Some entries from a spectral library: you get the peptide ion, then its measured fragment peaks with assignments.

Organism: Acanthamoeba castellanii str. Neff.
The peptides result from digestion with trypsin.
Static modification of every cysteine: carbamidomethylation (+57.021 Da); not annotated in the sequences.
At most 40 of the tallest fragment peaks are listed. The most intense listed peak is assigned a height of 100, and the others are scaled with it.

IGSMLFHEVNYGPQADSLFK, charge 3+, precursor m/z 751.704
110.072 [6] Imm-H
120.081 [8] Imm-F
129.102 [6] y1-H2O
136.076 [34] Imm-Y
147.113 [9] y1
171.113 [14] b2
210.025 [8]
226.118 [9] PQ internal
258.145 [6] b3
294.181 [12] y2
412.182 [7] PQAD internal
494.300 [15] y4
609.324 [12] y5
680.361 [30] y6
786.396 [6] b7
791.393 [12] y7-NH3
802.353 [6]
802.889 [7] y14++
803.375 [6]
808.419 [13] y7
888.441 [10] y8-NH3
901.423 [10]
905.472 [100] y8
915.437 [15] b8
962.494 [57] y9
1014.508 [10] b9
1015.482 [9]
1031.554 [7]
1042.009 [6] y18++
1125.560 [15] y10
1128.550 [31] b10
1178.526 [8]
1235.549 [7]
1239.603 [12] y11
1291.617 [10] b11
1338.664 [8] y12
1348.636 [16] b12
1467.721 [10] y13
2121.993 [15] y19-H2O
2140.016 [40] y19
Probability correct: 99%

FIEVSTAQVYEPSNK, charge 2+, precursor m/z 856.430
120.078 [48]
129.102 [10] y1-H2O
146.288 [3]
147.113 [2] y1
150.920 [3]
171.076 [4]
183.112 [5]
201.124 [8] EV-CO internal
205.113 [2]
205.966 [2]
220.114 [2]
226.120 [4]
229.119 [4] EV internal
233.164 [100] a2
243.135 [5] IE internal
261.159 [67] b2
278.161 [2]
283.224 [2]
298.142 [4]
317.146 [4]
337.157 [3]
348.188 [9] y3
358.171 [4]
390.203 [40] b3
399.187 [2]
427.227 [4] y4-H2O
428.218 [11] y4-NH3
445.240 [100] y4
452.210 [4]
486.072 [3]
556.270 [12] y5-H2O
574.279 [6] y5
597.266 [7]
737.346 [26] y6
836.417 [5] y7
1136.560 [5] y10
1223.582 [5] y11
1224.601 [5]
Probability correct: 95%

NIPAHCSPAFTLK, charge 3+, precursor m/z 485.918
110.071 [28] Imm-H
120.081 [7] Imm-F
129.102 [12] y1-H2O
130.086 [7] y1-NH3
141.102 [16]
147.113 [15] y1
155.118 [20]
183.113 [19]
200.139 [100] a2
209.103 [7] AH internal
228.134 [10] b2
260.196 [8] y2
298.096 [5] HC internal
306.155 [10] PAH internal
361.244 [8] y3
377.713 [4]
508.312 [7] y4
529.345 [5]
553.218 [10] PAHCS internal
579.349 [4] y5
644.371 [9]
676.405 [24] y6
721.307 [10]
763.433 [21] y7
772.438 [6]
783.323 [4]
801.333 [4]
859.461 [9]
868.375 [11]
923.463 [43] y8
951.410 [19]
969.422 [11]
1042.499 [6]
1060.523 [83] y9
1070.507 [4]
1082.511 [4]
1131.563 [26] y10
1141.534 [18]
1210.600 [8] y11-H2O
1228.611 [77] y11
Probability correct: 99%